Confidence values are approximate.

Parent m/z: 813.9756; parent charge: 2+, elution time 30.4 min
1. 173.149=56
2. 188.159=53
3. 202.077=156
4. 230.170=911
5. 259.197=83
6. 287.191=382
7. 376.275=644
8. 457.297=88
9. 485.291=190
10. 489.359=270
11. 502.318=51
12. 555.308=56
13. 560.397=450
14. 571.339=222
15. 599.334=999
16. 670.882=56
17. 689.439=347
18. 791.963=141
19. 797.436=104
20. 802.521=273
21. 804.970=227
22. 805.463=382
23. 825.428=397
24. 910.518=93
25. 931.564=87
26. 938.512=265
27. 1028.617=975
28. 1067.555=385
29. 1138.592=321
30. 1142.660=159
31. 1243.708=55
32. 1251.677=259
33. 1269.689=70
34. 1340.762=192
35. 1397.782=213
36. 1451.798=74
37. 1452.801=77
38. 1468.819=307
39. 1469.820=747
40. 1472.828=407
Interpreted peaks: 376.275 y1 +K(+229.16), 489.359 y2 +L, 560.397 y3 +A, 689.439 y4 +E, 802.521 y5 +I, 931.564 y6 +E, 1028.617 y7 +P, 1142.660 y8 +N, 1243.708 y9 +T, 1340.762 y10 +P, 670.882 y10^2, 287.191 b1 +(+229.16)-G, 485.291 b3 +PT, 599.334 b4 +N, 825.428 b6 +PE, 938.512 b7 +I, 1067.555 b8 +E, 1138.592 b9 +A, 1251.677 b10 +L, 259.197 a1, 457.297 a3, 571.339 a4, 797.436 a6, 910.518 a7, 804.970 prec-H2O^2, 805.463 prec-NH3^2, 230.170 intact tag
Call: (+229.16)-GPTNPEIEALK(+229.16)
Est. probability: 99%
Modifications: a TMT 6/10/11-plex tag on the N-terminus and a TMT 6/10/11-plex tag on K11; Molecular formula: C67[13C]8H125N15[15N]2O22; Monoisotopic mass: 1625.9394 Da; Precursor mass error: -1.7 ppm; From protein: Tetratricopeptide repeat protein (EU348_01945, A0A411DI06); Order taken from the database: none

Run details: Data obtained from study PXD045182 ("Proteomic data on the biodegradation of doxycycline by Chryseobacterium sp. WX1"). Biological source: Chryseobacterium sp. P567. Recorded for this sample: strain: WX1; material: cells; time: 24 h; medium: doxycycline degradation medium. Cleavage enzyme: trypsin. Acquisition: HCD on Orbitrap Exploris 480.